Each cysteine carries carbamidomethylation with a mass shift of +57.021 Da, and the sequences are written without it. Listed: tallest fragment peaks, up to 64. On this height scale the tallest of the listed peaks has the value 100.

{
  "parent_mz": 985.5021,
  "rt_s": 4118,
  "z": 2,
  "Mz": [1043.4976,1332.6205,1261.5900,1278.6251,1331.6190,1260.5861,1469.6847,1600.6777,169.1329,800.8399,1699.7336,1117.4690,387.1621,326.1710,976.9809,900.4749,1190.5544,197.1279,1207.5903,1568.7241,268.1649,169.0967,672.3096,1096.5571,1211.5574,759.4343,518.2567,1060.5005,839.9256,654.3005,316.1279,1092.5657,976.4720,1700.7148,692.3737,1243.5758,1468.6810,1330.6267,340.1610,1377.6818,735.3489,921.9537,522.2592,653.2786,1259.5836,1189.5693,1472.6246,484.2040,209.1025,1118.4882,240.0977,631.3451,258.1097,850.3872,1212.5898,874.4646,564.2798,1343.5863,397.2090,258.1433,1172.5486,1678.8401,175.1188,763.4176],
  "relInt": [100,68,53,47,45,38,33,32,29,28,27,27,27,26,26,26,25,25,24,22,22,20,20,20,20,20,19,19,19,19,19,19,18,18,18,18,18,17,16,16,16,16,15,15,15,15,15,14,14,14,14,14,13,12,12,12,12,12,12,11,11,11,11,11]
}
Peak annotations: 518.26 y_4; 631.35 y_5; 759.43 y_6; 874.46 y_7; 1092.57 y_9; 1207.59 y_10; 1278.63 y_11; 1377.68 y_12; 1678.84 y_15; 839.93 y_15^2+; 692.37 b_6; 763.42 b_7; 1096.56 b_10; 1211.56 b_11; 258.14 y_2-17; 1189.57 y_10-18; 1190.55 y_10-17; 1261.59 y_11-17; 976.98 prec-17^2+
ID: KYGPFVADFADKLNEQK (very strong, 99%)
Modifications: none; Calculated monoisotopic mass: 1968.9945 Da; Error: -2.5 ppm; Explained intensity: 28%; From protein: ATP synthase peripheral stalk subunit b, mitochondrial (ATP5PB, P24539); Species: Homo sapiens; Precursor neutral mass: 1968.990 Da

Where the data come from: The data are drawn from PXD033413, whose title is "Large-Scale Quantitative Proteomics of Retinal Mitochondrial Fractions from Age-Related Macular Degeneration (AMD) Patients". organism=Homo sapiens. Experimental condition: material: retinal pigment epithelium, organelle-enriched fraction; clinical group: no AMD (Minnesota Grading System stage 1). The protease used was trypsin. Tandem mass spectra were obtained on Orbitrap Fusion Lumos.